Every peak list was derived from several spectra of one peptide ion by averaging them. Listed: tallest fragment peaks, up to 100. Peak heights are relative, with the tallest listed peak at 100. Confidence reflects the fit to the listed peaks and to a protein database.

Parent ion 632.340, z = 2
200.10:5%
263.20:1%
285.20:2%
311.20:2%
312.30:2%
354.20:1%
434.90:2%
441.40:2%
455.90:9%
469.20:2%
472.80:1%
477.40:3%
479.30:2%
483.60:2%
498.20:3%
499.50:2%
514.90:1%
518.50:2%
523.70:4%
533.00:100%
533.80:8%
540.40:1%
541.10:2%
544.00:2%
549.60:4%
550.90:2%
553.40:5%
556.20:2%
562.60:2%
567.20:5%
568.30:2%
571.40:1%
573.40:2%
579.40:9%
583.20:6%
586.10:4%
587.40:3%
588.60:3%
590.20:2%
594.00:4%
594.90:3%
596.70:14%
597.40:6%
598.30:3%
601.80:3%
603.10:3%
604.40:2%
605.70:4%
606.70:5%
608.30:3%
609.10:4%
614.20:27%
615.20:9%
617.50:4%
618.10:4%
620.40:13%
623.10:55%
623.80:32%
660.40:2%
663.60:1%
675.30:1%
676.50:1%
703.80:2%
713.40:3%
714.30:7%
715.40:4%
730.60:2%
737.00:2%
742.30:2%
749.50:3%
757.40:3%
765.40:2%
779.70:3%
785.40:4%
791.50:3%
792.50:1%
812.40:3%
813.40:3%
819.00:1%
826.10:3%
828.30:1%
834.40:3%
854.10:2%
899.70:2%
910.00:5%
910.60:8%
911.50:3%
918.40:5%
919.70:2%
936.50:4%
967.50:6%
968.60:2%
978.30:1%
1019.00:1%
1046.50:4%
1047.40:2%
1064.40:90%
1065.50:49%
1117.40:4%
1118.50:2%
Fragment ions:
mz,ion
567.20,y5
714.30,y6 +F
910.60,y8 +PV
455.90,y8(2+)
967.50,y9 +G
1064.40,y10 +P
533.00,y10(2+)
596.70,y11(2+) +K
200.10,b2 +AK
1117.40,b11
1046.50,y10-H2O
623.10,precursor-H2O(2+)
568.30,y5 13C
715.40,y6 13C
911.50,y8 13C
968.60,y9 13C
1065.50,y10 13C
1118.50,b11 13C
Likeliest peptide: AKPGPVFGFTDK (confidence 99%)
Monoisotopic mass: 1262.6659 Da; Matched intensity: 56%; Cleavages seen: 7 of 11; Taxon: Schizosaccharomyces pombe; Order not fixed by the main ion series: P5-V6, G8-D11

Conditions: The sample was obtained from Schizosaccharomyces pombe. Fragmentation: CID. Expect fragment mass errors of up to 0.5 m/z.